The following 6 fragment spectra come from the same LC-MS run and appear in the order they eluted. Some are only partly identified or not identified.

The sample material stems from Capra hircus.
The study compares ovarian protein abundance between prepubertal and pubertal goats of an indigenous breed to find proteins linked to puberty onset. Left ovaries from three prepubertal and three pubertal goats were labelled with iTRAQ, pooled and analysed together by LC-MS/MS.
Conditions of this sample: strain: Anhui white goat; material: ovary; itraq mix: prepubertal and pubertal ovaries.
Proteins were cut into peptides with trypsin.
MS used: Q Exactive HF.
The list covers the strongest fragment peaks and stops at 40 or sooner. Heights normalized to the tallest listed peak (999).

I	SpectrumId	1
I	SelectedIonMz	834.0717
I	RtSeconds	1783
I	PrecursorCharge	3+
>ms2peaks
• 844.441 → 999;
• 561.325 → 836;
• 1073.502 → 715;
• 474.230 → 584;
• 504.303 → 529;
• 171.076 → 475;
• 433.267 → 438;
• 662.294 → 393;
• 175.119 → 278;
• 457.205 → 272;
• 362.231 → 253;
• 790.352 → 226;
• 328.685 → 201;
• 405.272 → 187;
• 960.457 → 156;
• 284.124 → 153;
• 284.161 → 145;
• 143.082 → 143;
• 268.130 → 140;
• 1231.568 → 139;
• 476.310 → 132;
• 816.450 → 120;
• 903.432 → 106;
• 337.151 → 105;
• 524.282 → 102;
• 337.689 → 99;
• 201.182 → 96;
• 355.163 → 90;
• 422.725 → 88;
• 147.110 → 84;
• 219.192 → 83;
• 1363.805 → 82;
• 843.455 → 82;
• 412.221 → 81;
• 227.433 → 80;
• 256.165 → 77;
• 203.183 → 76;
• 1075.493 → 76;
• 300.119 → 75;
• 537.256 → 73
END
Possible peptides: {"[+304.2054]-GAAGP[+15.9949]P[+15.9949]GPP[+15.9949]GSAGTP[+15.9949]GLQGMP[+15.9949]GER": 0.70}
Fragment matches:
y1+ 175.119
y4+ 474.230
y6+ 662.294
y7+ 790.352
y8+ 903.432
y9+ 960.457
y10+ 1073.502
y10++ 537.256
y12+ 1231.568
b1+ 362.231
b2+ 433.267
b3+ 504.303
b4+ 561.325
b7+ 844.441
y4-NH3+ 457.205
a2+ 405.272
a3+ 476.310
a7+ 816.450
internal AA 143.082
internal GP[+15.9949] 171.076
internal P[+15.9949]GP 268.130
internal GP[+15.9949]P[+15.9949] 284.124
internal P[+15.9949]GL 284.161
internal P[+15.9949]GE 300.119
internal AGP[+15.9949]P[+15.9949] 355.163

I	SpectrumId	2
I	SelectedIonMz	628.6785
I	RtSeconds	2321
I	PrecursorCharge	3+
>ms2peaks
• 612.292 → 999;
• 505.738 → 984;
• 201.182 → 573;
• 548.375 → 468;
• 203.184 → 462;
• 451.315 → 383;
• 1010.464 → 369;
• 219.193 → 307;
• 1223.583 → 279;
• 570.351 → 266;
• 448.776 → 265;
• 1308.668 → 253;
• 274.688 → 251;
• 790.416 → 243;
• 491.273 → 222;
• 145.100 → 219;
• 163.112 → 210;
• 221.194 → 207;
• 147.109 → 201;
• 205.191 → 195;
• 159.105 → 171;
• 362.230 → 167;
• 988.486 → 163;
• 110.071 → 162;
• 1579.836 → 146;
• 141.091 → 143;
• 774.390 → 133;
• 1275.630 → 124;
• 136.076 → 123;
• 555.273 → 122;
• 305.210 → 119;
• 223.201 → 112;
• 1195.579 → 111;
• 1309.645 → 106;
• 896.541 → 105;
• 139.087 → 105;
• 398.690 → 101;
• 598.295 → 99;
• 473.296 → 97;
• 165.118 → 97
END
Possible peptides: no peptide assigned

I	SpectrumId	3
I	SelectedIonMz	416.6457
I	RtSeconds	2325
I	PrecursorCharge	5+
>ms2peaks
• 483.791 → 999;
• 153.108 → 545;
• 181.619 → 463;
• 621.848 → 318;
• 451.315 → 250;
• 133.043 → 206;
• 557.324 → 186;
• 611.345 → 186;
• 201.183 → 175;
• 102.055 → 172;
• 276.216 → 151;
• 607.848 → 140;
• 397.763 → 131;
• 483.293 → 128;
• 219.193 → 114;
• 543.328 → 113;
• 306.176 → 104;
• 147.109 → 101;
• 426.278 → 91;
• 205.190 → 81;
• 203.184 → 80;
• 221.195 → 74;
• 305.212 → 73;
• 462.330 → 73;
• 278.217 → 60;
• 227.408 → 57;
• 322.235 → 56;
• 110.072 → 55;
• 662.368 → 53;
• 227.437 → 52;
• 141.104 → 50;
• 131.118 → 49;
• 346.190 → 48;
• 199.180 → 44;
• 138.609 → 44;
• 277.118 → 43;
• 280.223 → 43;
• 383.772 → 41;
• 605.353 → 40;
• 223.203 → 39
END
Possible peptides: {"[+304.2054]-K[+304.2054]GD[+57.0215]FELLC[+57.0215]K[+304.2054]": 0.70}
Fragment matches:
y1+ 451.315
y2+ 611.345
y2++ 306.176
b2++ 397.763
b3++ 483.791
b4++ 557.324
b5++ 621.848
imm. E 102.055
imm. C(cam) 133.043
intact tag 305.212

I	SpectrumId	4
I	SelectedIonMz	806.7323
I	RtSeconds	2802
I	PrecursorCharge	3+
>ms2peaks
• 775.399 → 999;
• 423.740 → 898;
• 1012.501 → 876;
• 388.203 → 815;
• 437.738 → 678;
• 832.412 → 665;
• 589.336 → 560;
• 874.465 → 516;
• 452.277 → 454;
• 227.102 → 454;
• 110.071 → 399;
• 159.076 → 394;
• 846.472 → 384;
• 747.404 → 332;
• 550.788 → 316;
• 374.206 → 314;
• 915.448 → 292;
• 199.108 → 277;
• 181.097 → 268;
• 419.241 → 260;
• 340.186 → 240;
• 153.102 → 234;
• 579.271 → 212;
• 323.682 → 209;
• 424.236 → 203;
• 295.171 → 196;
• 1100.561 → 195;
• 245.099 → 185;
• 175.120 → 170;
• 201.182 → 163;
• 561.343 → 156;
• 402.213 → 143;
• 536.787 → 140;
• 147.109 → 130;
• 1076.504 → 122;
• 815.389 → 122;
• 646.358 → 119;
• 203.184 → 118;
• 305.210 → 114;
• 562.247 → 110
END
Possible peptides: {"[+304.2054]-FHE[+57.0215]VPELEPMGP[+15.9949]VC[+57.0215]PFR": 0.30, "[+304.2054]-FHE[+57.0215]VPELEP[+15.9949]MGPVC[+57.0215]PFR": 0.15, "[+304.2054]-FHE[+57.0215]VPELEPM[+15.9949]GPVC[+57.0215]PFR": 0.15, "[+304.2054]-FH[+57.0215]EVPELEPM[+15.9949]GPVC[+57.0215]PFR": 0.10}
The peaks do not settle the modification site.
Fragment matches for the first candidate:
y1+ 175.120
y3+ 419.241
y4+ 579.271
y9+ 1076.504
y15++ 915.448
b1+ 452.277
b2+ 589.336
b2++ 295.171
b3+ 775.399
b3++ 388.203
b4+ 874.465
b4++ 437.738
b6+ 1100.561
b6++ 550.788
y3-NH3+ 402.213
y4-NH3+ 562.247
a2+ 561.343
a3+ 747.404
a4+ 846.472
internal PE-CO 199.108
internal PE 227.102
internal PEL 340.186
imm. H 110.071
intact tag 305.210

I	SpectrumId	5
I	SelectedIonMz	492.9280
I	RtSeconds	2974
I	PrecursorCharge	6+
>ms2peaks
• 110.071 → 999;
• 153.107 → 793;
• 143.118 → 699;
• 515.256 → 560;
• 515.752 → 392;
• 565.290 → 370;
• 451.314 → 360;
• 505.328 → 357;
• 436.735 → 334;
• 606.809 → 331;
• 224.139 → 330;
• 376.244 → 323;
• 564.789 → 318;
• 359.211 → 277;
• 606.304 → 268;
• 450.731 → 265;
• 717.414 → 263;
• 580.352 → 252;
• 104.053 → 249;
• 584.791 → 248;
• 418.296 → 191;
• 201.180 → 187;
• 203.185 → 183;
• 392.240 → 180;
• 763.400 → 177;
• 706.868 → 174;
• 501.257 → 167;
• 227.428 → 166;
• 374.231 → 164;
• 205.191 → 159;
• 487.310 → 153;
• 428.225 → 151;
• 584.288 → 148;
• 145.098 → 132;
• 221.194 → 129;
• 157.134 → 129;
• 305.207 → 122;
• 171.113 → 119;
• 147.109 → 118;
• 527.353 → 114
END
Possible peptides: {"[+304.2054]-ALC[+57.0215]NHEVTVTAIGIGDMFHEK[+304.2054] with an M+2 precursor": 0.90}
Calculated monoisotopic mass: 2949.5302 Da; Protein: Collagen type VI alpha 2 chain (COL6A2, A0A8C2P5N3); Residues: 819-839
Fragment matches:
y1+ 451.314
y2+ 580.352
y3+ 717.414
y3++ 359.211
y7++ 584.288
b1+ 376.244
b4+ 763.400
b5++ 450.731
b6++ 515.256
b7++ 564.789
b8-H2O++ 606.304
internal IG-CO 143.118
internal IG 171.113
imm. M 104.053
imm. H 110.071
intact tag 305.207
b7++ iso1 565.290
y7++ iso1 584.791
b8-H2O++ iso1 606.809

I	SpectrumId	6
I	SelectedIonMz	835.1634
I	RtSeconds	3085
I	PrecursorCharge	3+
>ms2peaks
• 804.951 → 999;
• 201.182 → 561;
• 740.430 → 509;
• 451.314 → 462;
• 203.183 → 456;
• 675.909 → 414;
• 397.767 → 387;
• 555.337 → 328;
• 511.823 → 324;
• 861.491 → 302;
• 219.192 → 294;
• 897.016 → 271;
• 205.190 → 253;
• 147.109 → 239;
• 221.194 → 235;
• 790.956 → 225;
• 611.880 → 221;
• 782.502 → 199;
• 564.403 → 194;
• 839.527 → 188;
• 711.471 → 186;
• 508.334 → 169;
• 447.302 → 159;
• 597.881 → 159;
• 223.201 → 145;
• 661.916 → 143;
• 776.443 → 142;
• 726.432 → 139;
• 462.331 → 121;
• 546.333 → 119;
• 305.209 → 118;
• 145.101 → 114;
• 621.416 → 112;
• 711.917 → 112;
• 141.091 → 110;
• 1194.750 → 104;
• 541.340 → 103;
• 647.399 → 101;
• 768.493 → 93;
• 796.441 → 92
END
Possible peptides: {"[+304.2054]-K[+304.2054]VE[+57.0215]SLQEEIAFLK[+304.2054]": 0.60}
Fragment matches:
y1+ 451.314
y2+ 564.403
y3+ 711.471
y4+ 782.502
b3++ 511.823
b4++ 555.337
b5++ 611.880
b6++ 675.909
b7++ 740.430
b8++ 804.951
b9++ 861.491
b10++ 897.016
b4-H2O++ 546.333
b8-NH3++ 796.441
intact tag 305.209